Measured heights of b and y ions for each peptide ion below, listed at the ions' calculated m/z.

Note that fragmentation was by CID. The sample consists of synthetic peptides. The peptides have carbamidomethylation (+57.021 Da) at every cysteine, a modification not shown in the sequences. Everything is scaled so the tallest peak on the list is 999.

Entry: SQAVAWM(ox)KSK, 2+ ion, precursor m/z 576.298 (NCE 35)
216.098 514 b2
234.145 82 y2
287.135 533 b3
348.181 1 y5++
362.240 61 y3
383.699 25 y6++
386.203 151 b4
433.234 18 y7++
457.241 87 b5
468.752 482 y8++
503.245 17 b9++
509.275 191 y4
643.320 51 b6
695.354 507 y5
766.392 999 y6
790.355 77 b7
865.460 488 y7
918.450 110 b8
936.497 730 y8
1005.482 195 b9

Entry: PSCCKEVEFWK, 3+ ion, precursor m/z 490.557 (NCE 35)
147.113 27 y1
167.100 1 y2++
185.092 61 b2
305.155 7 y4++
317.128 37 b5++
333.192 108 y2
345.123 30 b3
354.689 8 y5++
381.649 167 b6++
419.211 33 y6++
431.183 103 b7++
480.261 223 y3
483.258 23 y7++
495.705 7 b8++
505.153 100 b4
563.273 71 y8++
569.239 79 b9++
609.303 264 y4
633.248 155 b5
643.289 477 y9++
662.278 79 b10++
686.805 999 y10++
708.372 259 y5
762.291 34 b6
837.414 119 y6
861.359 18 b7
965.509 9 y7
990.402 20 b8
1125.540 6 y8
1137.470 17 b9

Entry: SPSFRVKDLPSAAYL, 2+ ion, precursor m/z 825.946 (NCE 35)
272.124 6 b3
295.165 24 y2
366.202 4 y3
419.193 13 b4
437.239 10 y4
459.246 3 b8++
489.269 4 y9++
515.788 23 b9++
524.271 5 y5
575.294 141 b5
607.830 44 b11++
616.854 11 y11++
621.324 342 y6
643.349 128 b12++
674.362 117 b6
678.867 551 b13++
690.388 29 y12++
734.408 485 y7
760.399 999 b14++
782.430 45 y14++
802.457 229 b7
849.435 10 y8
917.484 795 b8
977.530 38 y9
1030.568 775 b9
1076.599 40 y10
1127.621 62 b10
1214.653 34 b11
1232.700 18 y11
1285.690 41 b12
1356.727 44 b13
1379.768 15 y12
1466.800 14 y13
1519.790 1 b14

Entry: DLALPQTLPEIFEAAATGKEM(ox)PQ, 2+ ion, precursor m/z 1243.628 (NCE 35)
391.165 12 y3
413.239 18 b4
510.292 6 b5
520.207 13 y4
638.351 11 b6
648.300 33 y12++
648.302 33 y5
705.324 171 y6
739.398 64 b7
769.364 1 y14++
806.371 182 y7
817.890 27 y15++
852.483 269 b8
874.432 12 y16++
877.408 214 y8
924.956 4 y17++
948.445 134 y9
949.535 63 b9
988.985 11 y18++
1019.483 157 y10
1037.512 999 y19++
1048.549 7 b20++
1078.578 19 b10
1122.067 29 b21++
1129.572 75 y21++
1148.525 105 y11
1170.593 26 b22++
1186.114 13 y22++
1191.662 62 b11
1295.594 191 y12
1338.730 33 b12
1408.678 55 y13
1467.773 38 b13
1537.720 18 y14
1538.810 59 b14
1609.847 86 b15
1634.773 999 y15
1680.884 65 b16
1747.857 91 y16
1781.932 49 b17
1838.953 6 b18
1848.905 58 y17
1967.048 9 b19
1976.963 8 y18